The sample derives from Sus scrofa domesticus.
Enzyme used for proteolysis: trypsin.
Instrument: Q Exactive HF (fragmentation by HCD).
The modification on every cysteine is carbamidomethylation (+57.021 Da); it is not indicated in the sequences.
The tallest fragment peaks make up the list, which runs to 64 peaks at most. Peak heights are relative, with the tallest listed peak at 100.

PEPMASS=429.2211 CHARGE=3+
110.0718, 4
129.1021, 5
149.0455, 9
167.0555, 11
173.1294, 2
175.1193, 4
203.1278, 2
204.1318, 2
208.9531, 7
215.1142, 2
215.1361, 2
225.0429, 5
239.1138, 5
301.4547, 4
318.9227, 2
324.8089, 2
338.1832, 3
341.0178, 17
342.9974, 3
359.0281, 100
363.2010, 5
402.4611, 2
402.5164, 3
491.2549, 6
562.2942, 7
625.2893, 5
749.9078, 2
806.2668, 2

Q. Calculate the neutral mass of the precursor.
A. 1284.641 Da, where the mass equals 3 times (m/z − 1.00728).

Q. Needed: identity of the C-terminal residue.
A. Arginine, i.e. R.

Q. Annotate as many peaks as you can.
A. 175.1193 y(1), 363.2010 y(3), 491.2549 y(4), 562.2942 y(5), 239.1138 b(2), 338.1832 b(3), 625.2893 b(6), 110.0718 immonium H

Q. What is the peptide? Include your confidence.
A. THVSEAVAQSTR
Estimated confidence: 0.99
Alternatives: none close

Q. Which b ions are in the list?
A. b2, b3 and b6.

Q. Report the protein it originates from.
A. Triosephosphate isomerase (A0A8D1F0W1), residues 232 to 243 (other genes whose proteins hold it: 8).

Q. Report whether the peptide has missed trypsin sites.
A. No.

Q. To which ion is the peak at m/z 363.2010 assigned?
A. The ion at m/z 363.2010 is y(3), corresponding to the last 3 residues (STR), charge 1+.